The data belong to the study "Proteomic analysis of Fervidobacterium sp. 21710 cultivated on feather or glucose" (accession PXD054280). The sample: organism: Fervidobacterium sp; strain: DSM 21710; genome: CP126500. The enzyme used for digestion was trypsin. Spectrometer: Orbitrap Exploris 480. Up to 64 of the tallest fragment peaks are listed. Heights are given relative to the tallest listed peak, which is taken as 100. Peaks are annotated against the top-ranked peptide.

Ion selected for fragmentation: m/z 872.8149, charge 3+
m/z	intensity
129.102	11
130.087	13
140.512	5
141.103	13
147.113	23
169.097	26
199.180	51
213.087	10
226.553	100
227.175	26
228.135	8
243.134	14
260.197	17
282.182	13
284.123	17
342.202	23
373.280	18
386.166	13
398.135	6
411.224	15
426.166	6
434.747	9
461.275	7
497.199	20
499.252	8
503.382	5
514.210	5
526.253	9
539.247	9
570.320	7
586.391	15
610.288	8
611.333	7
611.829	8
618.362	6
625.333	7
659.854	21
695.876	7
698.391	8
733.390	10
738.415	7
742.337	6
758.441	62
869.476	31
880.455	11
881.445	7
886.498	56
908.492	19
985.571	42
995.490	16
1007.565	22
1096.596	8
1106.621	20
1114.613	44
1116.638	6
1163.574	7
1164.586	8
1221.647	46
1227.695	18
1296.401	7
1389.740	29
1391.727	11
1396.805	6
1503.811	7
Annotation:
mz,ion
147.113,y1 +K
260.197,y2 +I
373.280,y3 +I
586.391,y5 +NV
758.441,y7 +GD
886.498,y8 +Q
985.571,y9 +V
1114.613,y10 +E
1227.695,y11 +I
698.391,y13^2+ +PA
227.175,b2 +LI
342.202,b3 +D
908.492,b7
1007.565,b8 +V
1106.621,b9 +V
1221.647,b10 +D
611.333,b10^2+
659.854,b11^2+ +P
1389.740,b12 +A
129.102,y1-18
130.087,y1-17
869.476,y8-17
434.747,y8-18^2+
1096.596,y10-18
199.180,a2
141.103,int(PA-28)
169.097,int(PA)
213.087,int(DP)
228.135,int(QV)
243.134,int(IE)
282.182,int(PAI)
284.123,int(DPA)
386.166,int(GDNV)
411.224,int(VVDP)
426.166,int(DFY)
539.247,int(IDFY)
611.829,b10^2+ 13C
Putative peptide: LIDFYKQVVDPAIEVQGDNVIIK, very strong, 99%
PTMs: none
Molecular formula: C121H194N28O36
Mass error: +0.7 ppm
Matched intensity: 72%
Backbone bonds with an ion: 16 of 22
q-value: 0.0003
Observed mass: 2615.423 Da